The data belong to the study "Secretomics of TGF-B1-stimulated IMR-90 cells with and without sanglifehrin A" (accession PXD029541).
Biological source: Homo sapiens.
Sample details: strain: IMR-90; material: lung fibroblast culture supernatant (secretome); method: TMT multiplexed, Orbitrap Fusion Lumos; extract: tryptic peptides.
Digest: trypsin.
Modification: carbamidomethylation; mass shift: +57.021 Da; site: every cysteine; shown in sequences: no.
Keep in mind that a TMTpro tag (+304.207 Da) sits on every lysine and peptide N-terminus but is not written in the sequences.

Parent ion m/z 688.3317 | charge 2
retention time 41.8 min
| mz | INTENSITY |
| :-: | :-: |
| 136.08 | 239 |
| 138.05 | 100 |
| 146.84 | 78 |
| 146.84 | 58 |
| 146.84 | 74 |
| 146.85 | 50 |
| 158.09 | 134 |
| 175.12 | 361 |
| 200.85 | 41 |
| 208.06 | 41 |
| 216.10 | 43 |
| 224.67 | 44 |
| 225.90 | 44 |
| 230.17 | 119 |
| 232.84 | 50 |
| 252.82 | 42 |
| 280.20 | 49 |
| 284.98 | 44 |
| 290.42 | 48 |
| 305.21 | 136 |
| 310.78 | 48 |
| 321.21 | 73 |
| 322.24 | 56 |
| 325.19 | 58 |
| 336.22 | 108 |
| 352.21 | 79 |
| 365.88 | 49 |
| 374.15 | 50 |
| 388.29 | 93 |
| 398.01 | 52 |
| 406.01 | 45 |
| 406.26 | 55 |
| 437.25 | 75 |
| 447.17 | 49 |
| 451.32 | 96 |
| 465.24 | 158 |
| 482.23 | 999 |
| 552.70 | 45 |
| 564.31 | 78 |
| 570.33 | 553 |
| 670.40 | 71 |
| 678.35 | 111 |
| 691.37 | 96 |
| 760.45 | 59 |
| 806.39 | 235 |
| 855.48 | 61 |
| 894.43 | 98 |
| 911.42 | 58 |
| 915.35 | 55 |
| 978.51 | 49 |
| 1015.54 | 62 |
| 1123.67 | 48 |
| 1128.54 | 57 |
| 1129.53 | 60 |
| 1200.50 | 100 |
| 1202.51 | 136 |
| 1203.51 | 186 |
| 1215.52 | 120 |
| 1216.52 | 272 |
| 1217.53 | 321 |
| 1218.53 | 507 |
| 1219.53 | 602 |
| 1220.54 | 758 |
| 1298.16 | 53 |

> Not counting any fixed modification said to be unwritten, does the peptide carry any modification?
No modification to report.

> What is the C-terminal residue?
It is arginine (R).

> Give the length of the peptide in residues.
Residues: 9.

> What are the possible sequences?
CVNTDGSYR [fairly high, 95%]

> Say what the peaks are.
482.23: y_4; 175.12: y_1; 136.08: imm(Y); 465.24: b_1; 305.21: intact tag; 158.09: y_1-NH3; 678.35: b_3; 894.43: b_5; 564.31: b_2; 437.25: a_1; 911.42: y_8

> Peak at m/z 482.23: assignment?
m/z 482.23: y_4, the last 4 residues (GSYR), charge 1+.

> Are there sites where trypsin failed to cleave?
No missed cleavages.